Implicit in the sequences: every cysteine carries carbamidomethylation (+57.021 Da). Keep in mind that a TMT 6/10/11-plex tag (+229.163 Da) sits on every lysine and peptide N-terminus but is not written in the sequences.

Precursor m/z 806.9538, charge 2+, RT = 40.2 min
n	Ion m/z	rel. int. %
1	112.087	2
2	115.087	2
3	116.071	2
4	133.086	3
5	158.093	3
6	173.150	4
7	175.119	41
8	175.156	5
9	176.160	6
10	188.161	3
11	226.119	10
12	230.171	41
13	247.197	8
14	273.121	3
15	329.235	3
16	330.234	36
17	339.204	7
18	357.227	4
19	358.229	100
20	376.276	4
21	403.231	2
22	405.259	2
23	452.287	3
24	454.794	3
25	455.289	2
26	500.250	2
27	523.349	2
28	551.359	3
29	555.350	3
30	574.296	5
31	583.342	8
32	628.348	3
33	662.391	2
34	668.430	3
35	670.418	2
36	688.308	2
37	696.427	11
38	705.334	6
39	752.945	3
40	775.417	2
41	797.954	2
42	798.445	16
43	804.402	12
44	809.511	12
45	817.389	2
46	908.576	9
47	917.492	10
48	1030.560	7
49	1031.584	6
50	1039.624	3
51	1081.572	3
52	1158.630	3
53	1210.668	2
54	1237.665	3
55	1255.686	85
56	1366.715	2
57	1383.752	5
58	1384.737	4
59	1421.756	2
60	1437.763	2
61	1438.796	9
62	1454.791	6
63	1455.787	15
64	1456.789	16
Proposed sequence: QPQLIVMGNLDR
Match confidence: confident, 99%
Chemical formula: C67[13C]4H122N19[15N]O20S; Theoretical neutral mass: 1611.8970 Da; Intensity explained: 78%; Backbone bonds with an ion: 9 of 11; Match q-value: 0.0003; Residues the ladder does not order: G8-N9, L10-D11
Annotated peaks:
m/z 112.087: immonium R-NH3
m/z 158.093: y1-NH3
m/z 175.119: y1
m/z 226.119: int(PQ)
m/z 230.171: tag ion
m/z 273.121: y2-NH3
m/z 330.234: a1
m/z 339.204: int(PQL)
m/z 358.229: b1
m/z 403.231: y3
m/z 452.287: int(PQLI)
m/z 455.289: b2
m/z 500.250: y4-NH3
m/z 551.359: int(PQLIV)
m/z 555.350: a3
m/z 574.296: y5
m/z 583.342: b3
m/z 628.348: y11²⁺
m/z 668.430: a4
m/z 688.308: y6-NH3
m/z 696.427: b4
m/z 705.334: y6
m/z 797.954: precursor-H2O²⁺
m/z 798.445: precursor-NH3²⁺
m/z 804.402: y7
m/z 809.511: b5
m/z 908.576: b6
m/z 917.492: y8
m/z 1039.624: b7
m/z 1158.630: y10
m/z 1237.665: y11-H2O
m/z 1255.686: y11
m/z 1421.756: b11-NH3
m/z 1438.796: b11

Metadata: The sample derives from Mus musculus. Experimental condition: material: brain; tmt mix: wobbler and wild type; fraction: 12. Proteins were digested with trypsin. The data come from Q Exactive.